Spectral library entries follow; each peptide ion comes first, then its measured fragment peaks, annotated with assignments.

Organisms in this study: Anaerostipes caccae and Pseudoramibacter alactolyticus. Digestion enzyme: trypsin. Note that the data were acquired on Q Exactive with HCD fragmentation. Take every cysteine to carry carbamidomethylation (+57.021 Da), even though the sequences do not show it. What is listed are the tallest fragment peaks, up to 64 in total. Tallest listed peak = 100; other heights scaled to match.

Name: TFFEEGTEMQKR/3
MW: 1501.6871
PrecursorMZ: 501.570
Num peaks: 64
104.053 2 immonium M
110.071 9
120.081 84 immonium F
129.066 2
129.102 9
130.065 2
130.086 2
131.082 2
132.080 2
136.076 3
141.066 2
147.112 3
158.095 3
160.112 2
173.128 4
175.119 15 y1
176.107 8
177.102 5
186.091 4
195.076 2
201.123 3
203.118 2
213.087 2
221.128 100 a2
231.095 3
241.083 3 int(EE-H2O)
249.123 47 b2
259.090 3 int(EE)
267.149 6 int(FF-CO)
270.109 3
277.118 22 int(FE)
295.144 3 int(FF)
303.213 4 y2
381.140 4
396.706 2 y6²⁺
399.148 3
406.163 3 int(FEE)
416.210 2 y7-H2O²⁺
417.168 2
425.216 5 y7²⁺
431.272 7 y3
480.731 10 y8-H2O²⁺
489.736 9 y8²⁺
536.244 3
545.252 10 y9-H2O²⁺
554.258 10 y9²⁺
562.313 14 y4
609.779 2
610.278 2
618.788 2 y10-H2O²⁺
627.792 15 y10²⁺
689.354 2
691.355 11 y5
701.328 2 y11²⁺
792.403 7 y6
793.392 2
802.447 3
831.395 2
849.424 26 y7
960.454 5 y8-H2O
978.466 28 y8
980.460 2
1089.496 2 y9-H2O
1107.506 7 y9
Confidence: near certain

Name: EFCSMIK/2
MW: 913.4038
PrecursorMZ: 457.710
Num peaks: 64
70.066 28
72.081 72
74.061 13
84.045 24 immonium E-H2O
84.081 45 immonium K-NH3
86.097 100 immonium L/I
87.045 6
87.056 8
88.040 17
89.060 50
100.076 6
100.112 10
101.071 12
102.055 13 a1
104.053 7 immonium M
110.072 18
114.067 5
120.081 46 immonium F
129.066 7
129.103 56 y1-H2O
130.086 37 y1-NH3
133.043 34 immonium C(cam)
133.086 49
136.076 13
143.082 6
143.118 10
145.098 8
147.113 47 y1
155.118 7
158.093 4
159.113 7
169.097 4
175.119 8
177.113 22
182.129 7
183.113 21
185.166 5
186.091 6
187.108 5
188.071 7
199.181 8
200.140 8
201.123 5
211.108 6
215.139 5
219.080 10
231.113 52
248.070 6
249.124 16 a2
259.108 12 b2-H2O
260.197 23 y2
302.185 6
310.696 5
319.654 6 y5²⁺
361.101 7 int(CSM-H2O)
371.228 29
379.110 12 int(CSM)
391.236 6 y3
397.150 8
415.161 5
419.137 8 b3-H2O
478.271 25 y4
549.312 7
638.301 29 y5
Confidence: near certain

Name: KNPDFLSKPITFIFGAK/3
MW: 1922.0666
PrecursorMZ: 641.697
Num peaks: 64
136.075 15
143.118 8
147.112 15 y1
183.149 25 int(PI-CO)
198.124 10 int(SK-H2O)
201.124 22 y2-NH3
209.092 18
211.144 11 int(PI)
213.087 26 int(PD)
215.139 9 int(IT)
216.134 17 int(SK)
226.118 20 b2-NH3
229.118 8
229.154 14
233.165 8
243.145 12 b2
259.074 10
263.102 7 int(DF)
275.172 13 y3
312.192 8 int(PIT)
324.119 9
360.154 42 int(PDF)
362.208 7 int(ITF)
404.231 9 y4-H2O
409.210 14
422.240 26 y4
445.246 7
459.263 8 int(PITF)
473.239 13 int(PDFL)
474.197 7 int(NPDF)
497.294 21 y9²⁺
535.326 10 y5
542.263 7
560.273 15 int(PDFLS)
572.347 9 int(PITFI)
587.288 7
602.296 12 b5
674.366 9
680.344 11
682.392 11 y6
688.372 12 int(PDFLSK)
698.359 8 b6-NH3
734.928 9 y13²⁺
738.044 7
739.393 10
776.447 7
783.440 48 y7
802.411 8 b7
803.415 8
827.409 17
840.970 28 y15²⁺
841.484 30
843.502 7
884.495 12
896.519 17 y8
897.993 8 y16²⁺
898.499 13 y16²⁺ isotope
930.515 8 b8
975.533 7
993.578 100 y9
995.593 9
1118.566 14
1121.662 10 y10
1208.709 16 y11
Confidence: near certain